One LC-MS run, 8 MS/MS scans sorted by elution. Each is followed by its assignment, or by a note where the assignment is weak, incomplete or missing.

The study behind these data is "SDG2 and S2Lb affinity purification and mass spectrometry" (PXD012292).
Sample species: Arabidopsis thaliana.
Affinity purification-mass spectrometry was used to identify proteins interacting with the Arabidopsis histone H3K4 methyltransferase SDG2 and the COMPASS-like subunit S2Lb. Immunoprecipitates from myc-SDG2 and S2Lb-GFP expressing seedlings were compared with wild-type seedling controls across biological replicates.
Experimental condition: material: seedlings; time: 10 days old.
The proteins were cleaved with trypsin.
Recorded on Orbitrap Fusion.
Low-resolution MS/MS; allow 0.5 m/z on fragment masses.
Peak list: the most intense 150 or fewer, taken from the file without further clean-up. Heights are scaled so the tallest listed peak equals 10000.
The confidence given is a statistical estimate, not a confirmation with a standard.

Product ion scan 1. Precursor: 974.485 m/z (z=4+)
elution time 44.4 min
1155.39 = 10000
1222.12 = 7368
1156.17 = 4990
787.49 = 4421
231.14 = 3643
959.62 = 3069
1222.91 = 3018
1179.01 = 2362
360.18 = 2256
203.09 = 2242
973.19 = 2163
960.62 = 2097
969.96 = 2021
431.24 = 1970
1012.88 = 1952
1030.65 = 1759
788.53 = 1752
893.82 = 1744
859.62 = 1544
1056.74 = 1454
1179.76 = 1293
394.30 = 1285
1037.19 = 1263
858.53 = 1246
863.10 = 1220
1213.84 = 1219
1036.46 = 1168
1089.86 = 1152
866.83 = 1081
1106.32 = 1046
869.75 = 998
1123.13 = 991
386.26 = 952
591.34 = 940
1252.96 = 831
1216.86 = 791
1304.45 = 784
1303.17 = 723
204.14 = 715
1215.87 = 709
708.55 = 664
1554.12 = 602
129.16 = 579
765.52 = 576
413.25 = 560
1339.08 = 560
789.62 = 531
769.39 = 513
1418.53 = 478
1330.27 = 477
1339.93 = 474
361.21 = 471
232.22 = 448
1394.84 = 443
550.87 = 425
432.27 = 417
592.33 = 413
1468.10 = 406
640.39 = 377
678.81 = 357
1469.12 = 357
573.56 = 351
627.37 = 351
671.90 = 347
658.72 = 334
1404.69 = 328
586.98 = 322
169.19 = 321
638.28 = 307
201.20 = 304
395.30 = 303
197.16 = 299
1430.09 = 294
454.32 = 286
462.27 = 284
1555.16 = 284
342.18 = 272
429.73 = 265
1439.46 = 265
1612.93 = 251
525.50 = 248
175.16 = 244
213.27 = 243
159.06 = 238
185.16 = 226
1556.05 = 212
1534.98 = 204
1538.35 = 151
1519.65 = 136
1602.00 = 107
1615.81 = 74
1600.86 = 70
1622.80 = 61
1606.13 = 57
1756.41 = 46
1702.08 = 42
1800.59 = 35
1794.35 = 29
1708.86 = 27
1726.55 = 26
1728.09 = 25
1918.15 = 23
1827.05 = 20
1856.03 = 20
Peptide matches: {"TEEAPVVVEEEKKPEAEEEKPAVEASVTAPVEKADE with an M+2 precursor": 0.99}
Modified residues: none
Explained intensity: 48%
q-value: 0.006
Order taken from the database: T1-E2, P5-V6, E9-K20, P21-A25, P30-V31, K33-E36
Peak identities:
203.09 → a2
231.14 → b2
342.18 → b3-18
360.18 → b3
361.21 → b3 13C
394.30 → y7^2
429.73 → y8^2
431.24 → b4
432.27 → b4 13C
462.27 → y4
573.56 → y11^2
591.34 → y5
592.33 → y5 13C
627.37 → b6
769.39 → y7-18
787.49 → y7
788.53 → y7 13C
858.53 → y8
959.62 → y9
960.62 → y9 13C
1012.88 → b18^2 or b28^3
1036.46 → b29^3
1056.74 → y29^3
1089.86 → y30^3
1155.39 → y32^3
1179.01 → y33^3
1330.27 → b24-18^2
1418.53 → b26^2
1534.98 → y28^2
1554.12 → b29^2
1612.93 → y16

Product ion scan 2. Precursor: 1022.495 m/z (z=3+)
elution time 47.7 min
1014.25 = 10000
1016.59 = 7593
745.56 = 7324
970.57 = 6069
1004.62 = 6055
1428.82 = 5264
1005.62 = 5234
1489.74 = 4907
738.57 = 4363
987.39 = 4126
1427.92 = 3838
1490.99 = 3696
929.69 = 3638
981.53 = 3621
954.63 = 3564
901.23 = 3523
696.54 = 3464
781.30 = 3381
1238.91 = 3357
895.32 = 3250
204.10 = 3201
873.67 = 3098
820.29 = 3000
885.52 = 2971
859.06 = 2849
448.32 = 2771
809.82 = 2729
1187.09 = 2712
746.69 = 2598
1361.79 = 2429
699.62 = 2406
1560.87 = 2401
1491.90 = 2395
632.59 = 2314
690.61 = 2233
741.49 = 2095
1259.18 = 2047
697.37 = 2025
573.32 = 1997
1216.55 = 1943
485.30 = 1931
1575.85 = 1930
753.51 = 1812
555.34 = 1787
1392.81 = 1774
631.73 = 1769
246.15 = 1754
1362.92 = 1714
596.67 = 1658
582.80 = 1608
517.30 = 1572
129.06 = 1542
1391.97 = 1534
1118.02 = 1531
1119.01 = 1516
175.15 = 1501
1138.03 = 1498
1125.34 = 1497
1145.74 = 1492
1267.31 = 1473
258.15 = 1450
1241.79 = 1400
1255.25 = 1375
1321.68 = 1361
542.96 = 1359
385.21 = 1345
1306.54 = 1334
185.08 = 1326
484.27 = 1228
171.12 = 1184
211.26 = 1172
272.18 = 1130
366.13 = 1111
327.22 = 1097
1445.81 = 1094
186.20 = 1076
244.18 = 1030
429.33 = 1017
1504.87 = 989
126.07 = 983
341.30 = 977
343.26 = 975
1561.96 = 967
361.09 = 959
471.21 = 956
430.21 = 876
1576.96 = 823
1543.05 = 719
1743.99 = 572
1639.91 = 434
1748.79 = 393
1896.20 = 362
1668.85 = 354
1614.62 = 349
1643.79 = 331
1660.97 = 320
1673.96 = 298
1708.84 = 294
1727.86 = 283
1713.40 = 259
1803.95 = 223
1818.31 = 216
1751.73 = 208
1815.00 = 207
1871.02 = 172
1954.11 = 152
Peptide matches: no reliable match

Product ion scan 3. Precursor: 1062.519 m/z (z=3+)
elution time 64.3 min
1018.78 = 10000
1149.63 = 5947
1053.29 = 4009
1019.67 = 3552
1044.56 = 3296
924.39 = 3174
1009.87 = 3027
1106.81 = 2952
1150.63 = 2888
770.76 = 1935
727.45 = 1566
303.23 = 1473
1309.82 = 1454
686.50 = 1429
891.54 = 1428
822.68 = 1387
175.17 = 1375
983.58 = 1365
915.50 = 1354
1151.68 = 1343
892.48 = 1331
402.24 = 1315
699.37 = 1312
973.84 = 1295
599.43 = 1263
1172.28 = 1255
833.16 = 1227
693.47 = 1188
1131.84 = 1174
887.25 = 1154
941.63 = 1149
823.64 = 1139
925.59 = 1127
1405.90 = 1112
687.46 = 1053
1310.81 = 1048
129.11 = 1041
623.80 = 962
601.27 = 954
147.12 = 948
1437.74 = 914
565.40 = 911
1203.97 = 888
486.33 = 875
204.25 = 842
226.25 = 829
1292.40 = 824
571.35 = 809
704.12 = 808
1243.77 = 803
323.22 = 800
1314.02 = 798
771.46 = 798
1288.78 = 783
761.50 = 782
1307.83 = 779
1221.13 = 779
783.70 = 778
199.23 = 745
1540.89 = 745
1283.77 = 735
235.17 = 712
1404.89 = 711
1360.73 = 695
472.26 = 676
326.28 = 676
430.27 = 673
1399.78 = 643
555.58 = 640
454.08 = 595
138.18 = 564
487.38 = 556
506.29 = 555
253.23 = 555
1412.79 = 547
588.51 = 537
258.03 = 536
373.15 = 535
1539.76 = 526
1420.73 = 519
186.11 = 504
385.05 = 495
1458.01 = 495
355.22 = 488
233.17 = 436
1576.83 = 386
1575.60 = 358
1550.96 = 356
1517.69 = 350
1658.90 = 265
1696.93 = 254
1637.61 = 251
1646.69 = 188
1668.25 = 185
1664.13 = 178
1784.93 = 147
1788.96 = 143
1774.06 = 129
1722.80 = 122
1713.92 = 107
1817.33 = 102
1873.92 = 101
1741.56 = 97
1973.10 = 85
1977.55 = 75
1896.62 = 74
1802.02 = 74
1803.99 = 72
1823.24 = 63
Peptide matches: {"TPFPQQPQPQPPQYLQSQSDAQQYVQR with an M+1 precursor": 0.85}
Modified residues: none
Explained intensity: 37%
Organism: Arabidopsis thaliana
Order taken from the database: T1-P2, F3-Q5, P7-Q8, P9-Q10, P12-Q13, Y14-L15, S17-D20, A21-Q22
Peak identities:
175.17 → y1
199.23 → b2
303.23 → y2
402.24 → y3
565.40 → y4
571.35 → b5
623.80 → b11^2
693.47 → y5
699.37 → b6
727.45 → b13-18^2
892.48 → y7
924.39 → b8
1009.87 → y17-18^2 or y17-17^2
1018.78 → y17^2
1149.63 → b10
1150.63 → b10 13C
1243.77 → y21^2
1307.83 → y22^2
1309.82 → y11
1437.74 → y12
1713.92 → y14

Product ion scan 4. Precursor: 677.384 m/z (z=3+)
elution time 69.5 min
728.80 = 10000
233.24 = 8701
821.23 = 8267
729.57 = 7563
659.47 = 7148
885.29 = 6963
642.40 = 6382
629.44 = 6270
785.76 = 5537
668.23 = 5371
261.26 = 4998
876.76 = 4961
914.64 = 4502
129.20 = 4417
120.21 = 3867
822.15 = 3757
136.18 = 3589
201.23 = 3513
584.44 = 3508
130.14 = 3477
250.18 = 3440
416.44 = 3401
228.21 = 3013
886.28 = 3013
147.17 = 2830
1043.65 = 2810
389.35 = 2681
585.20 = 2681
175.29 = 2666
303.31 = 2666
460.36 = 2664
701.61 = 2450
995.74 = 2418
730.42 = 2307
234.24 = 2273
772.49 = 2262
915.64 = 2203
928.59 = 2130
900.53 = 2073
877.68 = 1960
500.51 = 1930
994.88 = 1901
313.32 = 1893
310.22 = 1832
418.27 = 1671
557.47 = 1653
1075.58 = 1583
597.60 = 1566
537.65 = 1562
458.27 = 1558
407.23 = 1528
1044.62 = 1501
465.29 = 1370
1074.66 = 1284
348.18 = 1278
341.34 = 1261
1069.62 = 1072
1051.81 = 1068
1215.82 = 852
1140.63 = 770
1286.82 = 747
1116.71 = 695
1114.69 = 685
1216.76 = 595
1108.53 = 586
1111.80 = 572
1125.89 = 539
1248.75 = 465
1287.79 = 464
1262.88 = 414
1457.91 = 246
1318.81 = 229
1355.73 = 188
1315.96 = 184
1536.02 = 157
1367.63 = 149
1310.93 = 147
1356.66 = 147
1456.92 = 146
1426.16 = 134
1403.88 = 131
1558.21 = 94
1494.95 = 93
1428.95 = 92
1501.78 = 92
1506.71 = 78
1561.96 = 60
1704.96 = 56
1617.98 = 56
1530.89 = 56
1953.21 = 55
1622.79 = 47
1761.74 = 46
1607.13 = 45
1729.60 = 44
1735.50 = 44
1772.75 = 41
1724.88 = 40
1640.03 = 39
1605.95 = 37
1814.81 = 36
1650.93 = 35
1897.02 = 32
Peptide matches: {"FLQAIGLATDVKLPSEAQK with an M+1 precursor": 0.99}
Modified residues: none
Explained intensity: 46%
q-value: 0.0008
Order taken from the database: F1-L2, G6-L7, P14-Q18
Peak identities:
120.21 → Imm-F
129.20 → y1-18
147.17 → y1
233.24 → a2
261.26 → b2
389.35 → b3
458.27 → b9^2 or y4-17
460.36 → b4
500.51 → y9^2
629.44 → b12^2
642.40 → y6-17
659.47 → y6
728.80 → y14^2
772.49 → y7
785.76 → y15^2
821.23 → y16^2
885.29 → y17^2
900.53 → y8
1111.80 → b11-18
1114.69 → y10
1215.82 → y11
1216.76 → y11 13C
1286.82 → y12
1287.79 → y12 13C
1456.92 → y14

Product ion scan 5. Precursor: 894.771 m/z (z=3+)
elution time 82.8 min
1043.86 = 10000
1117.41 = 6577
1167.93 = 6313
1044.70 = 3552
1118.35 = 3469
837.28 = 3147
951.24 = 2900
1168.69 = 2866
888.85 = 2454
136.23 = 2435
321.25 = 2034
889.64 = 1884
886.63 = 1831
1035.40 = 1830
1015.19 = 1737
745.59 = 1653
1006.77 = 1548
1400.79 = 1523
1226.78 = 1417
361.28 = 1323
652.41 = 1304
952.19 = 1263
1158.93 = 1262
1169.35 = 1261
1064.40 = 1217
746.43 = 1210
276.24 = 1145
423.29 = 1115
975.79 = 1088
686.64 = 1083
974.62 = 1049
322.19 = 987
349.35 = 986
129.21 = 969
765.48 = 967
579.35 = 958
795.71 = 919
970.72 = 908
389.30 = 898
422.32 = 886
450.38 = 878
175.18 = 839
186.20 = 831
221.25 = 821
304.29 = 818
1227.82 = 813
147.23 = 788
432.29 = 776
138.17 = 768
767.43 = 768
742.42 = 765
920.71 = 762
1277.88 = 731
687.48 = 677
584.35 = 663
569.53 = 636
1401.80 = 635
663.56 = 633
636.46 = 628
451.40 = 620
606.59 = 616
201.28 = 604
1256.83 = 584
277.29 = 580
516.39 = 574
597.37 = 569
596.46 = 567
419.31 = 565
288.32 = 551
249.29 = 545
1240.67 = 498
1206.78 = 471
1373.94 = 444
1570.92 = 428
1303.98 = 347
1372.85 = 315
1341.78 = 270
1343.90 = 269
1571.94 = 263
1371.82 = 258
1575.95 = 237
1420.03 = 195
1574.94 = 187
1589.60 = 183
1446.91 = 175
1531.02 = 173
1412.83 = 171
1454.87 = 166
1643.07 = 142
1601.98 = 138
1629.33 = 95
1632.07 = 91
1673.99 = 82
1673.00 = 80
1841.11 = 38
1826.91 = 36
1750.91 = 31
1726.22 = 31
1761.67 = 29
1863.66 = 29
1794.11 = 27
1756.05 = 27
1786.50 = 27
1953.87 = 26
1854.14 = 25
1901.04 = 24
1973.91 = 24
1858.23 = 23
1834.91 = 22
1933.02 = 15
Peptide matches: {"GAGYTFGQDIATQFNHNN[+0.9840]GLSLISR": 0.85, "GAGYTFGQDIATQFNHN[+0.9840]NGLSLISR": 0.10}
Modified residues: deamidation on N18
Explained intensity: 47%
Order taken from the database: G1-A2, D9-I10, A11-Q13, F14-H16, N17-N18, G19-L20, S21-S24
Peak identities, assuming the first:
129.21 → b2
136.23 → Imm-Y
175.18 → y1
186.20 → b3
288.32 → y5^2
321.25 → a4
349.35 → b4
432.29 → b5-18
450.38 → b5
579.35 → b6-18
597.37 → b6
686.64 → y12^2
745.59 → y7
837.28 → y15^2
888.85 → parent-18^3
951.24 → y17^2
974.62 → y9
1015.19 → y18^2
1043.86 → y19^2
1064.40 → b11-17
1117.41 → y20^2
1167.93 → y21^2
1277.88 → y23^2
1372.85 → y12
1901.04 → y17

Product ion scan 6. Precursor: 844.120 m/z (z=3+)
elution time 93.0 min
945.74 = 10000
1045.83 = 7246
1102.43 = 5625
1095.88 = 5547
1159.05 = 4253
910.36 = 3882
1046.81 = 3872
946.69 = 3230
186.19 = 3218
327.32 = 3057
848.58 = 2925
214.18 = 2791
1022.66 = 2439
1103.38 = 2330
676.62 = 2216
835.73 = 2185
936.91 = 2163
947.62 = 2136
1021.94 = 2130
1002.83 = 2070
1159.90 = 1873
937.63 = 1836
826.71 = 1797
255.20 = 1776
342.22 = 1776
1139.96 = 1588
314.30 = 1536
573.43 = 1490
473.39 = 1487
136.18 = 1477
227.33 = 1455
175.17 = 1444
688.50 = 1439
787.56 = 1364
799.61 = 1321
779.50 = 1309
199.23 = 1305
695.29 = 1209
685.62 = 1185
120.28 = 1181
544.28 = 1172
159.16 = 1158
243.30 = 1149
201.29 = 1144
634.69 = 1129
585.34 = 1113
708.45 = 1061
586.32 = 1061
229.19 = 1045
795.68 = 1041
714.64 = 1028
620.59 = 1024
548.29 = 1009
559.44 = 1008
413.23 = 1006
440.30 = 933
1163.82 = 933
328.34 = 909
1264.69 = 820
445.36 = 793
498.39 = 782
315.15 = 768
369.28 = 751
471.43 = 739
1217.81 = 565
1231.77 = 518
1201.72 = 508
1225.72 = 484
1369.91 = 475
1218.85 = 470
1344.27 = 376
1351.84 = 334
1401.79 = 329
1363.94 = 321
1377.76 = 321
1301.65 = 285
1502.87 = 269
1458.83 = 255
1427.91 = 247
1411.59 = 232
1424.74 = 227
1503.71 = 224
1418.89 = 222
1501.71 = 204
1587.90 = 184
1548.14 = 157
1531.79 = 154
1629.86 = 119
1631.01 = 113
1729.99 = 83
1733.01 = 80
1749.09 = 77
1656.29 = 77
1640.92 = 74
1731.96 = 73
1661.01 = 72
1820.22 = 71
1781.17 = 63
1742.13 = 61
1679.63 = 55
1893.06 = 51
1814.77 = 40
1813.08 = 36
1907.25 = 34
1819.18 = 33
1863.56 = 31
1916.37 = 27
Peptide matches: {"NVLLSLASTQDELEEAKELTGIR with an M+1 precursor": 0.95}
Modified residues: none
Explained intensity: 37%
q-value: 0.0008
Order taken from the database: N1-V2, S5-L6, T9-Q10, D11-L13, E14-K17, L19-I22
Peak identities:
175.17 → y1
186.19 → a2
214.18 → b2
327.32 → b3
440.30 → b4
559.44 → y5
573.43 → y10^2
688.50 → y6
848.58 → b16-18^2
910.36 → y16^2
945.74 → y17^2
1045.83 → y19^2
1102.43 → y20^2
1159.05 → y21^2
1502.87 → y13
1503.71 → y13 13C
1731.96 → y15
1733.01 → y15 13C

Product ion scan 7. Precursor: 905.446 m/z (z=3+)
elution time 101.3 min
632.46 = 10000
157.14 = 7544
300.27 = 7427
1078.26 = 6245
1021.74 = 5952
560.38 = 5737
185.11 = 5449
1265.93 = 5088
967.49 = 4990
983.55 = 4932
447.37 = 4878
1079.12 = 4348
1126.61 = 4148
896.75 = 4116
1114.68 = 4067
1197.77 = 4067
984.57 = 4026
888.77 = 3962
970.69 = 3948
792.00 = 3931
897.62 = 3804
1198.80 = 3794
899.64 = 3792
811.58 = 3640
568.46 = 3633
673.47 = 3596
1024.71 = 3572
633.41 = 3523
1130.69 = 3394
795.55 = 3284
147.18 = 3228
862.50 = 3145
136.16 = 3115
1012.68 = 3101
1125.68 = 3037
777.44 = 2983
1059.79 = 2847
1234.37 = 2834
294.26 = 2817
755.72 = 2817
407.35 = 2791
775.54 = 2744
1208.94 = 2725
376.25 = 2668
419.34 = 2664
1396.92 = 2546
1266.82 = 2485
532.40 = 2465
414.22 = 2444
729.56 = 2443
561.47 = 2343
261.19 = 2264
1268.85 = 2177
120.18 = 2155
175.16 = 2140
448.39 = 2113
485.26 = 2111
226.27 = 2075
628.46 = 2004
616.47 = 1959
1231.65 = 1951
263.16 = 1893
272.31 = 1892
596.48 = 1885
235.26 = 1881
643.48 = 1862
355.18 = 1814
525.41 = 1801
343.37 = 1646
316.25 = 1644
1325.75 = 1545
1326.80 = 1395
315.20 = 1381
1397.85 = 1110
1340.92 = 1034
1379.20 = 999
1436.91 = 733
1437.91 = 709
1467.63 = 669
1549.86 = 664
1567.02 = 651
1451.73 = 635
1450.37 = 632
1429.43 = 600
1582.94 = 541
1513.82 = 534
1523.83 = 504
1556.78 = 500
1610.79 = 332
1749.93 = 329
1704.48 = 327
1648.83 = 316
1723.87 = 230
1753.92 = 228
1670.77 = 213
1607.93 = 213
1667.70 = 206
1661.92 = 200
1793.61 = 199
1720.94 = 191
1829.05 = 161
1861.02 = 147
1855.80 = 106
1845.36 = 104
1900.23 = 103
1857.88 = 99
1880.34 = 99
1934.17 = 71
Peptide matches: {"ALDFILGWH[+15.9949]LDTTTFGDYPQIM[+15.9949]K": 0.30, "ALDFILGW[+15.9949]HLDTTTFGDYPQIM[+15.9949]K": 0.15}
Peak identities, assuming the first:
120.18 → Imm-F
136.16 → Imm-Y
147.18 → y1
157.14 → a2
185.11 → b2
272.31 → a3
294.26 → y2
300.27 → b3
407.35 → y3
419.34 → a4
447.37 → b4
532.40 → a5
560.38 → b5
561.47 → b5 13C
632.46 → y5
633.41 → y5 13C
673.47 → b6
777.44 → y6-18
792.00 → b14-18^2
795.55 → y6
899.64 → parent-18^3
967.49 → y8
1021.74 → y17^2
1078.26 → y18^2
1114.68 → y9
1265.93 → y21^2
1582.94 → b14-18

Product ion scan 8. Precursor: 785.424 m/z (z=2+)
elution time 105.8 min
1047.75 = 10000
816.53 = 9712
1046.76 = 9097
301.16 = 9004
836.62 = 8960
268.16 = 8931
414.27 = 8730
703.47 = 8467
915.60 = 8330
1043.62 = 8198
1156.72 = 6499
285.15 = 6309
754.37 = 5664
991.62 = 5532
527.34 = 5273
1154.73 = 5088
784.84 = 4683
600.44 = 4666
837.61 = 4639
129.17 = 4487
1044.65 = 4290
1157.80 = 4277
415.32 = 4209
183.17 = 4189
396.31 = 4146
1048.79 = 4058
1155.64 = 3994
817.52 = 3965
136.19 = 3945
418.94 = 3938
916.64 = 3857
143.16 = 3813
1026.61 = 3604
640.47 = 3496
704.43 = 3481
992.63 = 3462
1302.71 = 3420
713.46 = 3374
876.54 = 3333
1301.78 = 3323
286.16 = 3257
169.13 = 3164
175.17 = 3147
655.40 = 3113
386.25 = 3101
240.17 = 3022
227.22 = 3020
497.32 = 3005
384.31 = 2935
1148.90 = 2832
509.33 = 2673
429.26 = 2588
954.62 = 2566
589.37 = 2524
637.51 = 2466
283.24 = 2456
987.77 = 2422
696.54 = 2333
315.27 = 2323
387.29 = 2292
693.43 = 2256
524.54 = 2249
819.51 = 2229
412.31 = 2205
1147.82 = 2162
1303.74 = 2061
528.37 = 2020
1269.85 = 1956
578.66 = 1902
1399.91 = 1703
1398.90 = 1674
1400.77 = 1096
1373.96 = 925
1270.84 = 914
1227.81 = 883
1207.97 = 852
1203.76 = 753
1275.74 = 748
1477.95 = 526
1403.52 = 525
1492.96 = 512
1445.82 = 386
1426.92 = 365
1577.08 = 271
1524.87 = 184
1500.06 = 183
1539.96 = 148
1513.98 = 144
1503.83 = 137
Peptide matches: {"[+42.0106]-EELLQVLGLQEEK": 0.80}
Peak identities:
129.17 → y1-18
283.24 → b2-18
301.16 → b2
386.25 → a3
396.31 → b3-18
414.27 → b3
509.33 → b4-18
527.34 → b4
528.37 → b4 13C
637.51 → b5-18
655.40 → b5
703.47 → y6
704.43 → y6 13C
754.37 → b6
816.53 → y7
817.52 → y7 13C
915.60 → y8
916.64 → y8 13C
1043.62 → y9
1044.65 → y9 13C
1147.82 → b10-18
1156.72 → y10
1157.80 → y10 13C
1269.85 → y11
1270.84 → y11 13C
1398.90 → y12
1399.91 → y12 13C